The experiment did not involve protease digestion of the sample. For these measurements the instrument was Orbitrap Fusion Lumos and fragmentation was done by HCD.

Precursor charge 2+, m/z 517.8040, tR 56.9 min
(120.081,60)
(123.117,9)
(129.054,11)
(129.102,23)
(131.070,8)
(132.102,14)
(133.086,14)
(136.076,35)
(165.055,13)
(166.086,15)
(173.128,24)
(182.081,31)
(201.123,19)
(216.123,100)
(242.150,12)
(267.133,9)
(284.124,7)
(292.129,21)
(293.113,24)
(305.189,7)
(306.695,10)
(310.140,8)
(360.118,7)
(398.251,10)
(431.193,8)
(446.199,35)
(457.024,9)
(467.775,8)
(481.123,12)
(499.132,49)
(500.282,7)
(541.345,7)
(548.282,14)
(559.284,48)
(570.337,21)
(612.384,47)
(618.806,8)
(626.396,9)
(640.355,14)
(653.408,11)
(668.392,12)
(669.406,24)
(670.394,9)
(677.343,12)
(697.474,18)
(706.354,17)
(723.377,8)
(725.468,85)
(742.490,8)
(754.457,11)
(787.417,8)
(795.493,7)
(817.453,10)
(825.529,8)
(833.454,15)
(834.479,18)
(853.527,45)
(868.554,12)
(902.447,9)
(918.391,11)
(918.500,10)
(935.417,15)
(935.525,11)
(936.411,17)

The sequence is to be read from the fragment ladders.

Precursor m/z 517.8040 at 2+ works out to 1033.593 Da neutral mass.

y ladder, read from the C-terminal end, beginning with water plus a proton (19.018):
y1 182.081: +163.063 = Y
y2 310.140: +128.059 = Q
y 834.479: +524.339 = an unresolved gap
y 935.525: +101.046 = T
Delta mass, final y ion to intact peptide (MH+): 99.08 = V

b ladder from the N-terminus, baseline proton = 1.007:
b2 201.123: +200.116 = maybe L/I + S, or T + V; order not shown
b 541.345: +340.222 = an unresolved gap
b 612.384: +71.039 = A
b 725.468: +113.084 = L/I
b 853.527: +128.059 = Q
Last b ion to MH+ minus water: 163.06 = Y

From these steps alone: VT[gap 340.222]ALQY. L is written for L/I.

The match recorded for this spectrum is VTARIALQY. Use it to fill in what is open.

340.222 Da is ARI, whose residues add up to 340.222.
Calculated mass 1033.592 Da; observed 1033.593 Da.

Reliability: 99%
Identified fragments: 182.081: y1 | 310.140: y2 | 834.479: y7 | 935.525: y8 | 201.123: b2 | 541.345: b5 | 612.384: b6 | 306.695: b6++ | 725.468: b7 | 853.527: b8 | 292.129: y2-H2O | 293.113: y2-NH3 | 817.453: y7-NH3 | 918.500: y8-NH3 | 173.128: a2 | 697.474: a7 | 825.529: a8 | 136.076: imm(Y)